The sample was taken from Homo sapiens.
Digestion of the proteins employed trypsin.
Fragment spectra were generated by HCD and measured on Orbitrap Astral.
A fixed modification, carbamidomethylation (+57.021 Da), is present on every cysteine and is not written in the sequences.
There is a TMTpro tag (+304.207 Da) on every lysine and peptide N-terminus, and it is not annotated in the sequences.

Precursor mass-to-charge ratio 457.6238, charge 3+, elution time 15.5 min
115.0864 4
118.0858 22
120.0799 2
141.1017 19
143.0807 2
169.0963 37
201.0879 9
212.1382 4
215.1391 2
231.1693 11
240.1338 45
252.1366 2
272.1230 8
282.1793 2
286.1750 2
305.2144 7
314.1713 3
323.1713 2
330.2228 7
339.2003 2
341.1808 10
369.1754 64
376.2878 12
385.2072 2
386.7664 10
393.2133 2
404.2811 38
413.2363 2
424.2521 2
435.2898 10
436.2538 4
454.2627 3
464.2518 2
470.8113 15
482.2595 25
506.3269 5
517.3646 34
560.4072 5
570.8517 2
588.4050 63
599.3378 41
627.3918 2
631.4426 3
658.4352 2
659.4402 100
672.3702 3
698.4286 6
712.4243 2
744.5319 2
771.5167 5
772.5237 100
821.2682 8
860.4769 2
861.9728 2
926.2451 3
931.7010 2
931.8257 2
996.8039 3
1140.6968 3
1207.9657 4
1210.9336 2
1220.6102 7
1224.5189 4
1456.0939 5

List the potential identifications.
VLAALPAAELV, probability 0.99

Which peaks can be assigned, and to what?
115.0864 (int(AA-CO)) | 118.0858 (y1) | 141.1017 (int(PA-CO)) | 143.0807 (int(AA)) | 169.0963 (int(PA)) | 201.0879 (int(AE)) | 231.1693 (y2) | 240.1338 (int(PAA)) | 272.1230 (int(AAE)) | 282.1793 (int(ALP)) | 305.2144 (tag ion) | 314.1713 (int(AEL)) | 369.1754 (int(PAAE)) | 376.2878 (a1) | 385.2072 (int(AAEL)) | 404.2811 (b1) | 413.2363 (y4-H2O) | 482.2595 (int(PAAEL)) | 517.3646 (b2) | 560.4072 (a3) | 588.4050 (b3) | 599.3378 (y6) | 631.4426 (a4) | 659.4402 (b4) | 712.4243 (y7) | 744.5319 (a5) | 772.5237 (b5) | 1140.6968 (b9)

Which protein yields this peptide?
F-box only protein 2 (FBXO2, Q9UK22), residues 58 to 68.

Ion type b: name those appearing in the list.
b1, b2, b3, b4, b5 and b9.